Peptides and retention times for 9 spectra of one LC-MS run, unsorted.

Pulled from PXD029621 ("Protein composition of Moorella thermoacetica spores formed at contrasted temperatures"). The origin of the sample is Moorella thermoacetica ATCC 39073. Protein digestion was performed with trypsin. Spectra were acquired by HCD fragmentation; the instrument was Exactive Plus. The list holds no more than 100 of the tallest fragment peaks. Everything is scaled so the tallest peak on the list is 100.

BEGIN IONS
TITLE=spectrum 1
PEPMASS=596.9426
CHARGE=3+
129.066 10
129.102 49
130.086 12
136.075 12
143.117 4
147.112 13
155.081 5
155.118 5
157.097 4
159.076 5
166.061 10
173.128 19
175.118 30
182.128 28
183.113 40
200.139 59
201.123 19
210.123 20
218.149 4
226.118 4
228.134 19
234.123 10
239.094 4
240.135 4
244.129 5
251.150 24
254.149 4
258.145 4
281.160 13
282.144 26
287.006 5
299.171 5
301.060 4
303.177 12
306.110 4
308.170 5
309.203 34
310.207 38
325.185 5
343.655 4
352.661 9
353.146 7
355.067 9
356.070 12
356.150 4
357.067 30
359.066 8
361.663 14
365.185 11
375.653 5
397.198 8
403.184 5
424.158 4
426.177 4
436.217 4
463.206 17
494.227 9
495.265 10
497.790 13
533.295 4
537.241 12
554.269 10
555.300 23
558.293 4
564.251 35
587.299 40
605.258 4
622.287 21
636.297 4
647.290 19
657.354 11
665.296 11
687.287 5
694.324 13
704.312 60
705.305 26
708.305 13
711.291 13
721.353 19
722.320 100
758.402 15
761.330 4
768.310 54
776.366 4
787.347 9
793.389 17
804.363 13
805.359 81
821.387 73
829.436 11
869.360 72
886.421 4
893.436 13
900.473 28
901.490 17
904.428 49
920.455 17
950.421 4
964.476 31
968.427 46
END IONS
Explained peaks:
m/z 722.320: b(7)
m/z 805.359: y(7)-CH4SO
m/z 821.387: b(8)
m/z 869.360: y(7)
m/z 704.312: b(7)-H2O
m/z 768.310: y(6)
m/z 904.428: y(8)-CH4SO
m/z 968.427: y(8)
m/z 564.251: y(4)
m/z 175.118: y(1)
m/z 251.150: b(2)
m/z 647.290: b(6)-H2O
m/z 463.206: y(3)
m/z 920.455: b(9)
m/z 793.389: a(8)
m/z 361.663: b(7)(2+)
m/z 711.291: y(5)
m/z 804.363: b(8)-NH3
m/z 694.324: a(7)
m/z 537.241: b(5)
m/z 303.177: y(2)
m/z 665.296: b(6)
m/z 352.661: b(7)-H2O(2+)
m/z 353.146: b(7)-NH3(2+)
m/z 308.170: b(3)
m/z 375.653: y(6)-H2O(2+)
m/z 424.158: int(HGND)
m/z 356.150: y(5)(2+)
m/z 761.330: y(14)-NH3(2+)
m/z 258.145: int(VTG)
m/z 426.177: y(7)-H2O(2+)
m/z 950.421: y(8)-H2O
m/z 306.110: int(TGM[Oxidation])
m/z 240.135: int(VTG-H2O)
Top candidate: IHGNDQGVVTGM[Oxidation]TC[Carbamidomethyl]QR
Estimated confidence: 0.99
RT (min): 18.2

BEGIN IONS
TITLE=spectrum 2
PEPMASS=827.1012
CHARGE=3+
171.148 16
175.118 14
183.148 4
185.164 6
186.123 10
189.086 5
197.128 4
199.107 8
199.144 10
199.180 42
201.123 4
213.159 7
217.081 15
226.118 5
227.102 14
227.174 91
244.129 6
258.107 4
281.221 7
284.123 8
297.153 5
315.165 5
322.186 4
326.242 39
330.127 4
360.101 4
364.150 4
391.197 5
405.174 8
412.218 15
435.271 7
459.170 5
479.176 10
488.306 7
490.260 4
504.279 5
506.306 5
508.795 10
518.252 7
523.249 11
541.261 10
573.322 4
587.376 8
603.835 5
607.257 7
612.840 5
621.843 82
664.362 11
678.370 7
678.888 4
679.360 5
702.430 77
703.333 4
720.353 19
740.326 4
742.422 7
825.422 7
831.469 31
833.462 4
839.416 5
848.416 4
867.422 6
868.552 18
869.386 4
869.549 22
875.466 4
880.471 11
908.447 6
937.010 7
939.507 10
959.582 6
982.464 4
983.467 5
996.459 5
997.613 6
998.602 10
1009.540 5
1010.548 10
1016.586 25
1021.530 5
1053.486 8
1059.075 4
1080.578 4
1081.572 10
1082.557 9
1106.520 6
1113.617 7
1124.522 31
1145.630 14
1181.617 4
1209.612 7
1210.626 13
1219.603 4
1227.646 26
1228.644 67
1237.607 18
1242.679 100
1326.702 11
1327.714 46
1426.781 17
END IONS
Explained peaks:
m/z 1242.679: y(11)
m/z 621.843: y(11)(2+)
m/z 702.430: y(6)
m/z 831.469: y(7)
m/z 1124.522: b(10)
m/z 1016.586: y(9)
m/z 720.353: b(6)
m/z 1237.607: b(11)
m/z 412.218: int(PEGK)
m/z 217.081: b(2)
m/z 227.102: int(PE)
m/z 1145.630: y(10)
m/z 175.118: y(1)
m/z 880.471: y(16)(2+)
m/z 186.123: int(GK)
m/z 541.261: int(PEGKE)
m/z 479.176: b(4)
m/z 508.795: y(9)(2+)
m/z 405.174: int(FEGA)
m/z 284.123: int(PEG)
m/z 1053.486: b(9)
m/z 199.107: int(PE-CO)
m/z 937.010: y(17)(2+)
m/z 435.271: y(3)
m/z 1209.612: a(11)
m/z 742.422: y(14)(2+)
m/z 244.129: int(DK)
m/z 1106.520: b(10)-H2O
m/z 867.422: b(7)
m/z 996.459: b(8)
m/z 506.306: y(4)
m/z 297.153: int(EGK-H2O)
m/z 315.165: int(EGK)
m/z 504.279: int(FDKI)
m/z 189.086: a(2)
m/z 391.197: int(FDK)
m/z 612.840: y(11)-H2O(2+)
m/z 364.150: b(3)
m/z 322.186: y(2)
m/z 258.107: int(EGA)
m/z 197.128: int(PV)
m/z 703.333: b(6)-NH3
m/z 1219.603: b(11)-H2O
m/z 573.322: y(10)(2+)
Top candidate: TDFDKIFEGAIPEGKEPVALFR
Estimated confidence: 0.99
Apparently also in the isolation window: ILVVDDEPAIVELVK, 2+, precursor 826.48. Ions: b(2) 227.174, b(3) 326.242, y(4) 488.306, y(5) 587.376, y(8) 868.552, y(11) 1227.646, y(12) 1326.702
RT (min): 72.0

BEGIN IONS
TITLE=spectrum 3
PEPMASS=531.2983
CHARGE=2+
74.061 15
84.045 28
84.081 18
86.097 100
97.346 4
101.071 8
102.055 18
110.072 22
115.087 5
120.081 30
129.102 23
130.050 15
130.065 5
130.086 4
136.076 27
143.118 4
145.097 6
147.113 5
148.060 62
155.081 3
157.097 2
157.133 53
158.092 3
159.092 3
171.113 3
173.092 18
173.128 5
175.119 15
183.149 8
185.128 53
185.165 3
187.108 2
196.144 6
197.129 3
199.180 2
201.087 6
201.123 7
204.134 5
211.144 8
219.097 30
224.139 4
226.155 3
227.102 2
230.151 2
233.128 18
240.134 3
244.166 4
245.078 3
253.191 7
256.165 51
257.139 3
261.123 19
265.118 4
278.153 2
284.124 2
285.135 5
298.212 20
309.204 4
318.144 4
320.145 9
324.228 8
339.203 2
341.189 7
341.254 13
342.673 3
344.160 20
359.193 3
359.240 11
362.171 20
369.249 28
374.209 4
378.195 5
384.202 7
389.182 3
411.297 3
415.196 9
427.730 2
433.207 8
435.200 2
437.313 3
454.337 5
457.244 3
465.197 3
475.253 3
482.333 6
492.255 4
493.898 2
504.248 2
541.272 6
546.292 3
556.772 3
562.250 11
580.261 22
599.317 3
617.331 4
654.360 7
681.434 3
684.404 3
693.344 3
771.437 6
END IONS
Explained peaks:
m/z 86.097: immonium L/I
m/z 148.060: y(1)
m/z 157.133: a(2)
m/z 185.128: b(2)
m/z 256.165: b(3)
m/z 219.097: y(2)
m/z 369.249: b(4)
m/z 84.045: immonium E-H2O
m/z 136.076: immonium Y
m/z 580.261: y(5)
m/z 344.160: int(PYT-H2O)
m/z 362.171: int(PYT)
m/z 298.212: int(LAL)
m/z 261.123: int(PY)
m/z 233.128: int(PY-CO)
m/z 173.092: int(TA)
m/z 102.055: immonium E
m/z 74.061: immonium T
m/z 130.050: y(1)-H2O
m/z 341.254: a(4)
m/z 562.250: y(5)-H2O
m/z 320.145: y(3)
m/z 433.207: int(PYTA)
m/z 211.144: int(LP)
m/z 324.228: int(LLP)
m/z 183.149: int(LP-CO)
m/z 482.333: b(5)
m/z 145.097: int(TA-CO)
m/z 201.087: y(2)-H2O
m/z 454.337: a(5)
m/z 265.118: int(YT)
m/z 374.209: int(LPY)
m/z 155.081: int(TA-H2O)
m/z 475.253: int(LPYT)
m/z 693.344: y(6)
m/z 465.197: y(4)-H2O
m/z 411.297: int(LALL)
Top candidate: ALALLPYTAE
Estimated confidence: 0.99
RT (min): 66.9

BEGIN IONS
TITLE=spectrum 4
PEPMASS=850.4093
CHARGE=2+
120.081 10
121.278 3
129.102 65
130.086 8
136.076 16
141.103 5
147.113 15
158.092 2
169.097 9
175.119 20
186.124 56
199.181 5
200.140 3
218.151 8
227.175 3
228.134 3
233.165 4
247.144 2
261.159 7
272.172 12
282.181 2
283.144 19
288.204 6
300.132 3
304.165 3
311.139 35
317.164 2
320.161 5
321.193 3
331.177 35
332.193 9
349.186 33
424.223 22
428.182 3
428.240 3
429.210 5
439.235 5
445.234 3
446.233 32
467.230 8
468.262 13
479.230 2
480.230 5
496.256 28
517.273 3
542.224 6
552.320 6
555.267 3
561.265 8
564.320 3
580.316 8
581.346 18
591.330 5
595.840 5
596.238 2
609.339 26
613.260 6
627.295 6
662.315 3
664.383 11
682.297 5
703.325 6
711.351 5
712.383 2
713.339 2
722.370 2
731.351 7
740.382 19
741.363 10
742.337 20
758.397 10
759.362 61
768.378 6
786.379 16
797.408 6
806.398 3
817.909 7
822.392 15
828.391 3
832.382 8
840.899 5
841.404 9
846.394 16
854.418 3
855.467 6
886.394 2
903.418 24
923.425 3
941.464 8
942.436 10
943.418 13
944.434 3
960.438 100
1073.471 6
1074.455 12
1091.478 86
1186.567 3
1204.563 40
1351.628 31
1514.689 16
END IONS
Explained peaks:
m/z 960.438: y(10)
m/z 1091.478: y(11)
m/z 129.102: y(1)-H2O
m/z 759.362: y(7)
m/z 186.124: b(2)
m/z 1204.563: y(12)
m/z 311.139: int(YF)
m/z 331.177: b(3)-H2O
m/z 349.186: b(3)
m/z 446.233: y(4)
m/z 1351.628: y(13)
m/z 496.256: b(4)
m/z 609.339: b(5)
m/z 903.418: y(9)
m/z 424.223: int(YFL)
m/z 742.337: y(7)-NH3
m/z 740.382: b(6)
m/z 283.144: int(YF-CO)
m/z 581.346: a(5)
m/z 136.076: immonium Y
m/z 846.394: y(8)
m/z 1514.689: y(14)
m/z 147.113: y(1)
m/z 468.262: a(4)
m/z 943.418: y(10)-NH3
m/z 1074.455: y(11)-NH3
m/z 120.081: immonium F
m/z 942.436: y(10)-H2O
m/z 741.363: y(7)-H2O
m/z 169.097: b(2)-NH3
m/z 332.193: y(3)
m/z 841.404: precursor-H2O(2+)
m/z 130.086: y(1)-NH3
m/z 561.265: y(5)
m/z 218.151: y(2)
m/z 941.464: b(9)
m/z 261.159: int(FL)
m/z 797.408: b(7)
m/z 542.224: int(PTDNN)
m/z 1073.471: y(11)-H2O
m/z 552.320: int(KYFL)
m/z 613.260: int(PTDNNA)
m/z 429.210: y(4)-NH3
m/z 591.330: b(5)-H2O
m/z 439.235: int(KYF)
m/z 233.165: int(FL-CO)
m/z 200.140: y(2)-H2O
m/z 300.132: int(NNA)
m/z 662.315: y(6)
m/z 555.267: int(YFLM)
m/z 854.418: b(8)
m/z 321.193: a(3)
m/z 1186.567: y(12)-H2O
m/z 828.391: y(8)-H2O
m/z 712.383: a(6)
m/z 722.370: b(6)-H2O
m/z 886.394: y(9)-NH3
m/z 479.230: b(4)-NH3
Top candidate: GKYFLMGGSPTDNNAK
Estimated confidence: 0.99
RT (min): 39.8

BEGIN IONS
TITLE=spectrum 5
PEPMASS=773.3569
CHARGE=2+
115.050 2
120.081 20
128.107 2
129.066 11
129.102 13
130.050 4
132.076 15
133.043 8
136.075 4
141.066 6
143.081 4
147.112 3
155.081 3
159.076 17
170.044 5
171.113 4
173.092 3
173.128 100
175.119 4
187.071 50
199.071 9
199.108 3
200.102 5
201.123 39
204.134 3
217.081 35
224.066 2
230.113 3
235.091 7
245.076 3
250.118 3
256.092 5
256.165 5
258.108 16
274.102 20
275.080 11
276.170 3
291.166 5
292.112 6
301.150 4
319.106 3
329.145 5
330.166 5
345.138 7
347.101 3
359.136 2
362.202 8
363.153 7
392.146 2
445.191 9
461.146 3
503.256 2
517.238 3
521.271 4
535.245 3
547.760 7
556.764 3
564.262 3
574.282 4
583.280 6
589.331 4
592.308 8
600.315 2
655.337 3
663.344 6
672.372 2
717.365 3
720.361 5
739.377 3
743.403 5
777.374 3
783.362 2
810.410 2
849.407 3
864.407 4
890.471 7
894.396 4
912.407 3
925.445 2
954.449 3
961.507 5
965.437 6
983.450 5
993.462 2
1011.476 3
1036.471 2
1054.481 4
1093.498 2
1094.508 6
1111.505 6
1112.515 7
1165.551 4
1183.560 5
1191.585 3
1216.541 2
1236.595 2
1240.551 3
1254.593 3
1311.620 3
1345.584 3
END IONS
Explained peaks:
m/z 173.128: a(2)
m/z 187.071: int(GE)
m/z 201.123: b(2)
m/z 217.081: y(2)-H2O
m/z 274.102: y(3)-H2O
m/z 120.081: immonium F
m/z 159.076: int(GE-CO)
m/z 258.108: int(AGE)
m/z 129.066: int(AG)
m/z 445.191: b(4)
m/z 345.138: y(4)-H2O
m/z 363.153: y(4)
m/z 1112.515: b(10)
m/z 235.091: y(2)
m/z 547.760: b(10)-H2O(2+)
m/z 292.112: y(3)
m/z 583.280: b(11)-H2O(2+)
m/z 1094.508: b(10)-H2O
m/z 330.166: b(3)
m/z 720.361: b(6)
m/z 329.145: int(AAGE)
m/z 1183.560: b(11)
m/z 200.102: int(AAG)
m/z 143.081: int(AA)
m/z 301.150: int(TAAG)
m/z 864.407: b(8)
m/z 1165.551: b(11)-H2O
m/z 1011.476: b(9)
m/z 276.170: int(FK)
m/z 556.764: b(10)(2+)
m/z 1345.584: y(13)
m/z 173.092: int(TA)
m/z 245.076: int(ED)
m/z 954.449: y(10)
m/z 155.081: int(TA-H2O)
m/z 1311.620: b(13)
m/z 777.374: b(7)
m/z 1254.593: b(12)
m/z 1236.595: b(12)-H2O
m/z 1216.541: y(12)
m/z 993.462: b(9)-H2O
m/z 392.146: int(EDF)
Top candidate: SIEDFKGSFTAAGES
Estimated confidence: 0.99
RT (min): 47.9

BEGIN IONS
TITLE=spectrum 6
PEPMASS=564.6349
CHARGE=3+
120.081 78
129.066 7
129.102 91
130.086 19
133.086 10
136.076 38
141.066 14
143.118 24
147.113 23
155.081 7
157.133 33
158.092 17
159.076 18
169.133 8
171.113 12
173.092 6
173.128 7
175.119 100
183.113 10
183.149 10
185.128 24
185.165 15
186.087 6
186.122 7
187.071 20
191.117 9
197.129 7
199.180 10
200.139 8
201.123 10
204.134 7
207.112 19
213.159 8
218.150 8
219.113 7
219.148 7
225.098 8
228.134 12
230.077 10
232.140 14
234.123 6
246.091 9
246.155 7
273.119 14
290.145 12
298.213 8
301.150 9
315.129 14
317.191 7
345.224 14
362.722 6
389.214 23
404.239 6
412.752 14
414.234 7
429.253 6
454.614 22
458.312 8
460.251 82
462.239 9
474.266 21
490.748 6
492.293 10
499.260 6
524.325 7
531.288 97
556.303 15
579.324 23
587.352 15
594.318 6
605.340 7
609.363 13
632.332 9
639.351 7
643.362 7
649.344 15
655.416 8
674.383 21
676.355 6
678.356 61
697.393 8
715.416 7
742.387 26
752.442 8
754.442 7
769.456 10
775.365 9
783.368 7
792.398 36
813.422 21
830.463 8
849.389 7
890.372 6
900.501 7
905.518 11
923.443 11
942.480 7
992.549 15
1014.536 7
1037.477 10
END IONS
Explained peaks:
m/z 175.119: y(1)
m/z 531.288: y(5)
m/z 460.251: y(4)
m/z 120.081: immonium F
m/z 678.356: y(6)
m/z 792.398: y(7)
m/z 389.214: y(3)
m/z 158.092: y(1)-NH3
m/z 273.119: y(2)-NH3
m/z 290.145: y(2)
m/z 923.443: y(8)
m/z 1037.477: y(9)
m/z 769.456: b(7)
m/z 775.365: y(7)-NH3
m/z 301.150: b(3)
m/z 632.332: y(11)(2+)
m/z 655.416: b(6)
m/z 900.501: b(8)
m/z 1014.536: b(9)
m/z 414.234: int(GDKI)
m/z 524.325: b(5)-H2O
m/z 186.122: b(2)
m/z 499.260: b(9)-NH3(2+)
Top candidate: KGDKILNMNFAAVDR
Estimated confidence: 0.99
RT (min): 46.5

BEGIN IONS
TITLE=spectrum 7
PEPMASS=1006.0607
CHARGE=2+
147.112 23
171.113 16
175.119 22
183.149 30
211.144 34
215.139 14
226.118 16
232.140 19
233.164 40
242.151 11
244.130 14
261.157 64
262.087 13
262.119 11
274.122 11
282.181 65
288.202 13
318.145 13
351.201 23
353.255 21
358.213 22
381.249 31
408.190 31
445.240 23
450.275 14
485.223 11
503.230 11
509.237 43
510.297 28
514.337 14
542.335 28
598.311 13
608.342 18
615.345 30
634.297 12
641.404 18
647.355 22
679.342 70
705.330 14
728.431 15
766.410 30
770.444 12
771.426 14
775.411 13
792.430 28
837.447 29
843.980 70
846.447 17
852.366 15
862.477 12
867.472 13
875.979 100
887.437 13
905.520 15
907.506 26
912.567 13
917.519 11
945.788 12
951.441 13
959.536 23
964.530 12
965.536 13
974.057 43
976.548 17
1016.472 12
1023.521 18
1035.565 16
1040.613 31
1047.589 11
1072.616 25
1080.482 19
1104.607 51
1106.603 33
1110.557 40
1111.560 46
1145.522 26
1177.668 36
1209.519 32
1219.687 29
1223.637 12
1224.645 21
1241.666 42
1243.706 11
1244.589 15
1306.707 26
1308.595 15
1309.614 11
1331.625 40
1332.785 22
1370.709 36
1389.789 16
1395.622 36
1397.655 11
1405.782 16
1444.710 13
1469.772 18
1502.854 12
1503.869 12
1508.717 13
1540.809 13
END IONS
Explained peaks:
m/z 875.979: b(17)(2+)
m/z 679.342: y(6)
m/z 282.181: int(PLA)
m/z 261.157: b(2)
m/z 1104.607: y(11)
m/z 509.237: y(4)
m/z 974.057: precursor-CH4SO(2+)
m/z 1241.666: y(12)
m/z 233.164: a(2)
m/z 1177.668: y(12)-CH4SO
m/z 1370.709: y(13)
m/z 211.144: int(PL)
m/z 1106.603: b(11)
m/z 408.190: y(3)
m/z 381.249: int(PLAV)
m/z 1040.613: y(11)-CH4SO
m/z 183.149: int(PL-CO)
m/z 615.345: y(6)-CH4SO
m/z 1219.687: b(12)
m/z 792.430: y(7)
m/z 542.335: b(5)
m/z 907.506: b(8)
m/z 1306.707: y(13)-CH4SO
m/z 147.112: y(1)
m/z 959.536: y(9)-NH3
m/z 445.240: y(4)-CH4SO
m/z 358.213: b(3)
m/z 1332.785: b(13)
m/z 647.355: int(PLAVEH)
m/z 1224.645: y(12)-NH3
m/z 641.404: b(6)
m/z 1469.772: y(14)
m/z 976.548: y(9)
m/z 1405.782: y(14)-CH4SO
m/z 1035.565: b(10)
m/z 1389.789: b(14)
m/z 905.520: y(8)
m/z 728.431: y(7)-CH4SO
m/z 244.130: y(2)-NH3
m/z 215.139: int(LT)
m/z 514.337: a(5)
m/z 965.536: b(9) M+1
m/z 262.087: int(M[Oxidation]N)
m/z 1540.809: y(15)
m/z 867.472: y(17)-NH3(2+)
m/z 775.411: y(7)-NH3
m/z 1223.637: y(12)-H2O
m/z 964.530: b(9)
m/z 1503.869: b(15) M+1
m/z 1502.854: b(15)
m/z 770.444: b(7)
m/z 1047.589: y(10)
Top candidate: LFPLAVEHGAALIGLTM[Oxidation]NK
Estimated confidence: 0.99
Apparently also in the isolation window: LGATC[Carbamidomethyl]LSVEEVM[Oxidation]AC[Carbamidomethyl]LEGR, 2+, precursor 1005.97. Ions: b(2) 171.113, y(1) 175.119, y(2) 232.140, b(3) 242.151, b(5) 503.230, y(5) 634.297, y(6) 705.330, y(7) 852.366, y(8) 951.441, y(9) 1080.482, y(10) 1209.519, y(11) 1308.595, y(12) 1395.622, y(13) 1508.717
RT (min): 68.5

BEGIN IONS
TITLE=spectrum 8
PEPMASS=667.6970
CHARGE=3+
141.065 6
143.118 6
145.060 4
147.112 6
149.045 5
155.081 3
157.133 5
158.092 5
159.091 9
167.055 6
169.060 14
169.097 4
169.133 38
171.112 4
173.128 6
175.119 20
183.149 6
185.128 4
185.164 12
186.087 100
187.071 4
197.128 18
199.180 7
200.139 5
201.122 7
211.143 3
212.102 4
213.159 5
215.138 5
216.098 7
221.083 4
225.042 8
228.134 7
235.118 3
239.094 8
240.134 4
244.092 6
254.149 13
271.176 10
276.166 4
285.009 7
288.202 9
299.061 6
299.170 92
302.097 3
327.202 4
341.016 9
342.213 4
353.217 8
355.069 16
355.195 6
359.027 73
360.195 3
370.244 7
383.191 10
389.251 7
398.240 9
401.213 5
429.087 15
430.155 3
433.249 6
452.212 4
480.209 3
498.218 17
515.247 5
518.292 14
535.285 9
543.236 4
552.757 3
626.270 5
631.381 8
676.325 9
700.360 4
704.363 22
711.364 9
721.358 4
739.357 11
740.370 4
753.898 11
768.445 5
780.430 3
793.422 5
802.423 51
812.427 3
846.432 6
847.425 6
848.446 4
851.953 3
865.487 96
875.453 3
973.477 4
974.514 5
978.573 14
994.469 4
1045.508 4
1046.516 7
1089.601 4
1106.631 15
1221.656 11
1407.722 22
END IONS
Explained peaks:
m/z 186.087: b(2)
m/z 865.487: y(7)
m/z 299.170: b(3)
m/z 802.423: y(14)(2+)
m/z 169.133: int(VP-CO)
m/z 704.363: y(12)(2+)
m/z 1407.722: y(12)
m/z 175.119: y(1)
m/z 197.128: int(VP)
m/z 498.218: int(PVGED)
m/z 1106.631: y(9)
m/z 518.292: y(4)
m/z 978.573: y(8)
m/z 169.060: b(2)-NH3
m/z 254.149: int(PVG)
m/z 185.164: int(LV-CO)
m/z 753.898: y(13)(2+)
m/z 1221.656: y(10)
m/z 271.176: a(3)
m/z 383.191: int(PVGE)
m/z 398.240: b(4)
m/z 631.381: y(5)
m/z 353.217: int(VPVG)
m/z 370.244: a(4)
m/z 216.098: int(DQ-CO)
m/z 228.134: int(NL)
m/z 389.251: y(3)
m/z 433.249: y(7)(2+)
m/z 183.149: int(LP-CO)
m/z 244.092: int(DQ)
m/z 215.138: int(LT)
m/z 200.139: int(NL-CO)
m/z 213.159: int(LV)
m/z 793.422: y(14)-H2O(2+)
m/z 158.092: a(2)
m/z 1089.601: y(9)-NH3
m/z 187.071: int(GE)
m/z 276.166: y(2)
m/z 327.202: int(NLV)
m/z 780.430: b(8)
m/z 430.155: int(GEDQ)
m/z 211.143: int(LP)
m/z 851.953: y(15)(2+)
m/z 302.097: int(GED)
m/z 235.118: int(PH)
Top candidate: ANLVPVGEDQLPHIELTR
Estimated confidence: 0.99
RT (min): 59.6

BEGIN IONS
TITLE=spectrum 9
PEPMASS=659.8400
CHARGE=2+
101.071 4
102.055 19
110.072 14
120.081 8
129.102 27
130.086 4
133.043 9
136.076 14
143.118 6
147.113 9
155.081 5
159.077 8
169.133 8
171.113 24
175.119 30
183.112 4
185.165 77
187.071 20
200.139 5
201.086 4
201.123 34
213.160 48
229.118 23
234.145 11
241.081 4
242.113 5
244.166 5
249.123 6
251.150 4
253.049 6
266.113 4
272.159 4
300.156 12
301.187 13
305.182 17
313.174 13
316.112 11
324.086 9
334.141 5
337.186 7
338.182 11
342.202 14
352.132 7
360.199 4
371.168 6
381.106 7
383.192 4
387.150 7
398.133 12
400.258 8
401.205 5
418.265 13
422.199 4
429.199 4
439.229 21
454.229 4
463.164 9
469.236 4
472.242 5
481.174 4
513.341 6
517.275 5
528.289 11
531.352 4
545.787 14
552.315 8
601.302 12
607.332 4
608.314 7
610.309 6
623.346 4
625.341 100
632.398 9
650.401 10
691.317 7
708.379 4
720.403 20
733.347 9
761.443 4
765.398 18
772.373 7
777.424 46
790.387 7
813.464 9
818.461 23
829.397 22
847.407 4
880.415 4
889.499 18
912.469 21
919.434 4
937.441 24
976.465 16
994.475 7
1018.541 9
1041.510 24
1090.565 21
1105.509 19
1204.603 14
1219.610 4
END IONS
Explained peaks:
m/z 201.123: a(2)
m/z 129.102: y(1)-H2O
m/z 229.118: b(2)
m/z 1090.565: y(10)
m/z 102.055: immonium E
m/z 136.076: immonium Y
m/z 110.072: immonium H
m/z 545.787: y(10)(2+)
m/z 301.187: y(3)
m/z 601.302: y(11)-H2O(2+)
m/z 650.401: y(6)
m/z 813.464: y(7)
m/z 147.113: y(1)
m/z 400.258: y(4)
m/z 513.341: y(5)
m/z 610.309: y(11)(2+)
m/z 244.166: y(2)
m/z 517.275: y(9)(2+)
m/z 919.434: b(8)
m/z 130.086: y(1)-NH3
m/z 1219.610: y(11)
Top candidate: VEGGYYHLVGPK
Estimated confidence: 0.99
Apparently also in the isolation window: EGPVGFSEEAAAR, 2+, precursor 660.32. Ions: y(1) 175.119, b(2) 187.071, b(4) 383.192, y(7) 733.347, y(8) 880.415, y(9) 937.441
RT (min): 37.1